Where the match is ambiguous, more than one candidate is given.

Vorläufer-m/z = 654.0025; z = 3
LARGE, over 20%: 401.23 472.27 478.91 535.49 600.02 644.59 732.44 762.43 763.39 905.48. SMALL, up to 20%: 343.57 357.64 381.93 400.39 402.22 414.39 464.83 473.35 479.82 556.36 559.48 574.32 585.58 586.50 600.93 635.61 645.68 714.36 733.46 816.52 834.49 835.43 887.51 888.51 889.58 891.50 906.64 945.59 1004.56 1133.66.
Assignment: YRTGVHIELEPTYPER
P(correct): 0.90
Error: +0.3 ppm
Matched intensity: 55%
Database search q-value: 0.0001
Protein: NUDIX hydrolase, conserved (Tb11.01.7290, Q381M2)
Protein's organism: Trypanosoma brucei
Order not fixed by the main ion series: Y1-H6, P11-Y13, P14-R16
Fragment matches:
401.23	y3 +PER
762.43	y6 +PTY
381.93	y6^2
891.50	y7 +E
1004.56	y8 +L
1133.66	y9 +E
714.36	b6
414.39	b7^2 +I
478.91	b8^2 +E
535.49	b9^2 +L
400.39	b10^3 +E
357.64	b6^2 or b9^3
600.02	b10^2 or y15^3
402.22	y3 isotope
763.39	y6 isotope

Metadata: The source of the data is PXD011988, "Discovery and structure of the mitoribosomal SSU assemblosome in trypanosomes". Taxonomy: Trypanosoma brucei brucei TREU927. Conditions of this sample: strain: TREU927; material: affinity-purified mitoribosomal small subunit assembly intermediate. The proteins had been digested by trypsin. For these measurements the instrument was LTQ Orbitrap Elite. MS2 resolution: low (0.5 m/z tolerance).